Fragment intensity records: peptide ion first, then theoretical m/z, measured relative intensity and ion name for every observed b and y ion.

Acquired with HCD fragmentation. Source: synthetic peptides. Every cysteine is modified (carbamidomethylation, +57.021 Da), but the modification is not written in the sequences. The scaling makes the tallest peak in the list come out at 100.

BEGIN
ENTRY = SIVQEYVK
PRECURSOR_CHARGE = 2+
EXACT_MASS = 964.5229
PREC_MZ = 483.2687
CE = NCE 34
147.113 16 y1
201.123 50 b2
246.181 13 y2
300.192 3 b3
333.676 1 y5++
383.211 4 y6++
409.245 22 y3
538.287 26 y4
666.346 34 y5
765.414 100 y6
878.498 2 y7
END

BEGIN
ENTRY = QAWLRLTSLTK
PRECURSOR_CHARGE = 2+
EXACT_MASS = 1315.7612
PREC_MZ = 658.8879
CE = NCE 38
147.113 100 y1
200.103 29 b2
248.160 96 y2
361.245 11 y3
386.182 16 b3
448.277 9 y4
549.324 9 y5
559.340 4 y9++
594.859 4 y10++
655.367 12 b5
662.408 8 y6
768.452 5 b6
818.509 15 y7
869.499 8 b7
931.594 21 y8
956.531 49 b8
1069.615 39 b9
1117.673 48 y9
1170.663 20 b10
1188.710 19 y10
END

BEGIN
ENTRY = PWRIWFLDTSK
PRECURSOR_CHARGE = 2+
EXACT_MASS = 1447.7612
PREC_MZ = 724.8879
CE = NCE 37
147.113 57 y1
234.145 67 y2
284.139 11 b2
335.193 48 y3
370.206 11 b5++
440.240 33 b3
443.740 13 b6++
450.219 22 y4
500.282 4 b7++
553.325 14 b4
557.795 18 b8++
563.304 9 y5
676.362 3 y10++
710.372 9 y6
739.404 27 b5
886.472 39 b6
896.451 4 y7
999.556 17 b7
1009.535 5 y8
1114.583 100 b8
1165.636 4 y9
1215.631 7 b9
1302.663 6 b10
1351.716 3 y10
END

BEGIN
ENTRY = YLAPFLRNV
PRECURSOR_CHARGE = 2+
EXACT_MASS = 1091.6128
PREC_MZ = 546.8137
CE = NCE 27
118.086 1 y1
277.155 77 b2
324.695 2 y5++
348.192 23 b3
373.221 56 y6++
388.230 3 y3
408.740 31 y7++
501.314 5 y4
648.383 10 y5
745.436 100 y6
816.473 62 y7
929.557 5 y8
END

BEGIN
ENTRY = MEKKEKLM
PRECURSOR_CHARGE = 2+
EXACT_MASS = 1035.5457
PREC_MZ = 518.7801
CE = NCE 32
150.058 53 y1
261.090 46 b2
263.142 31 y2
388.739 42 y6++
391.237 26 y3
444.255 100 b7++
453.260 44 y7++
646.323 28 b5
648.375 50 y5
776.470 65 y6
887.502 27 b7
905.512 53 y7
END

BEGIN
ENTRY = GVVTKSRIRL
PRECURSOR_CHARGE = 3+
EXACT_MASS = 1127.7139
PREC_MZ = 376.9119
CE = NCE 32
157.097 9 b2
288.203 1 y2
322.714 2 y5++
386.761 9 y6++
401.287 2 y3
421.266 8 b8++
437.285 60 y7++
486.819 100 y8++
536.353 1 y9++
572.340 1 b6
END

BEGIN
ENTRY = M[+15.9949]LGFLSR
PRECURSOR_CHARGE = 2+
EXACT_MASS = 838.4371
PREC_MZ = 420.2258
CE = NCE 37
175.119 41 y1
261.127 13 b2
262.151 36 y2
318.148 4 b3
375.235 31 y3
522.303 19 y4
579.325 100 y5
692.409 19 y6
END

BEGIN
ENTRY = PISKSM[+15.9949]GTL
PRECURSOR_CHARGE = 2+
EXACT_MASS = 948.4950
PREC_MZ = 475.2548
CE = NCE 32
132.102 22 y1
211.144 41 b2
233.150 8 y2
298.176 8 b3
330.673 3 b6++
359.184 4 b7++
409.707 13 b8++
426.271 4 b4
524.238 10 y5
652.333 8 y6
717.360 5 b7
739.365 100 y7
818.408 7 b8
852.450 39 y8
END

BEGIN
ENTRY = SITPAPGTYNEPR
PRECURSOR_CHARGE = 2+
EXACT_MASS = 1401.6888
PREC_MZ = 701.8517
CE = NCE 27
201.123 28 b2
272.172 12 y2
302.171 23 b3
399.224 2 b4
401.214 1 y3
467.225 100 y8++
470.261 5 b5
502.743 15 y9++
515.257 2 y4
551.270 78 y10++
601.794 62 y11++
678.321 3 y5
779.368 2 y6
836.390 6 y7
933.442 76 y8
1004.480 11 y9
1101.532 69 y10
1202.580 9 y11
END